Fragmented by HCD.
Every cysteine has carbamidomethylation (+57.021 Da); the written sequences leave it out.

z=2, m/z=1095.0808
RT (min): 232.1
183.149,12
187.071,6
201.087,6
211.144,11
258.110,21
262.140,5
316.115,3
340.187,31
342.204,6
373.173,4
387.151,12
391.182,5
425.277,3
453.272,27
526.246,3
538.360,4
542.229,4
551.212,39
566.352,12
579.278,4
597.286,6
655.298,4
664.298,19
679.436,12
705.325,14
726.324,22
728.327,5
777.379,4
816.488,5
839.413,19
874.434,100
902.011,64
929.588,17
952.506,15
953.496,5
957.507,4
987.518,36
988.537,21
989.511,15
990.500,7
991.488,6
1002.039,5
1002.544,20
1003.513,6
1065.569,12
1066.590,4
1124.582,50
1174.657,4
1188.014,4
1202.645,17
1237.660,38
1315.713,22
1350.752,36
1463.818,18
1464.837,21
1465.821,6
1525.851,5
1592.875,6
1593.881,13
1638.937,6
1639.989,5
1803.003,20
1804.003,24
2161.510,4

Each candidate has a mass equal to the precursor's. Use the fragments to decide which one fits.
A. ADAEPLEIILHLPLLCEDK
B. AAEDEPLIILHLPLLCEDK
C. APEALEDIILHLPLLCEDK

Select A (ADAEPLEIILHLPLLCEDK).

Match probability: 99%
Fragment annotation:
874.434 → y7
902.011 → y15 2+
1124.582 → y9
551.212 → y4
1237.660 → y10
1350.752 → y11
987.518 → y8
340.187 → internal-EPL
453.272 → internal-PLEI
1804.003 → y15 isotope
726.324 → b7
1315.713 → b12
258.110 → b3
1803.003 → y15
839.413 → b8
664.298 → y5
1463.818 → y12
1202.645 → b11
952.506 → b9
1065.569 → b10
566.352 → internal-PLEII
679.436 → internal-PLEIIL
387.151 → b4
183.149 → internal-PL-CO
211.144 → internal-PL
187.071 → b2
1592.875 → y13
1638.937 → b15
597.286 → b6
201.087 → internal-AE
262.140 → y2
1002.039 → y17 2+
728.327 → internal-PLLCED
1525.851 → b14
391.182 → y3
777.379 → y6
373.173 → y3-H2O
957.507 → y16-H2O 2+
579.278 → b6-H2O
316.115 → internal-DAE